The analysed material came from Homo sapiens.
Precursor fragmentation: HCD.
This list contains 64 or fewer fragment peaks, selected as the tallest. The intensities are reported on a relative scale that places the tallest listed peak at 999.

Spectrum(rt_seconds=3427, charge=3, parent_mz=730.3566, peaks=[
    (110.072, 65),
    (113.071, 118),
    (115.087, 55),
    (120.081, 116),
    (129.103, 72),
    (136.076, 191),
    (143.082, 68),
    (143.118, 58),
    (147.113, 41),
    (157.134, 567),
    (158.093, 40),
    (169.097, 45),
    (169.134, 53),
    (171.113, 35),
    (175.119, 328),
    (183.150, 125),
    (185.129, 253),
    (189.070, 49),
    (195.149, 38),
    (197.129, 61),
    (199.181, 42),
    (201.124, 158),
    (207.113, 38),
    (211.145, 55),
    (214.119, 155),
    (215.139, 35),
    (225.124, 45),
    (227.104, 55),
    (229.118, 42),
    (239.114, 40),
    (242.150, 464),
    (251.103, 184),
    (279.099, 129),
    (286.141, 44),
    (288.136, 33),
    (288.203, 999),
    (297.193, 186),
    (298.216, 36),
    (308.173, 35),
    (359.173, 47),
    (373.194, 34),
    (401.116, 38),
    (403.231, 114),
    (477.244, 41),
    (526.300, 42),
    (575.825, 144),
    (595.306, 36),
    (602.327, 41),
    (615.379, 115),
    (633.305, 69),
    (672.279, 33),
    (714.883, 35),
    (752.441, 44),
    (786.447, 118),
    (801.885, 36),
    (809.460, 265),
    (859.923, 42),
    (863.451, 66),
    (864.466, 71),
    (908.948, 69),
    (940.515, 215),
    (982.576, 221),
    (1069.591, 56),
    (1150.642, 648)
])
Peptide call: AIGMVDSSMM[Oxidation]PIMGHLVDLR
Match confidence: about even
Close rivals: AIGMVDSSM[Oxidation]MPIMGHLVDLR (about even)
The site of the modification is ambiguous.
From protein: Chromaffin granule amine transporter (SLC18A1, P54219) | Protein positions: 402-421
What each peak is under the best match:
ion	m/z
y2	288.20
y10	1150.64
a2	157.13
b3	242.15
y1	175.12
y7	809.46
b2	185.13
y8	940.52
int(DL-CO)	201.12
y10++	575.83
int(PI-CO)	183.15
y5	615.38
y3	403.23
y16++	908.95
H immonium	110.07
int(IG-CO)	143.12
int(PI)	211.15
int(GM)	189.07
y6	752.44
int(DL)	229.12
y1-NH3	158.09
y14++	801.89
int(IG)	171.11
int(GHL)	308.17
b4	373.19
int(GMV)	288.14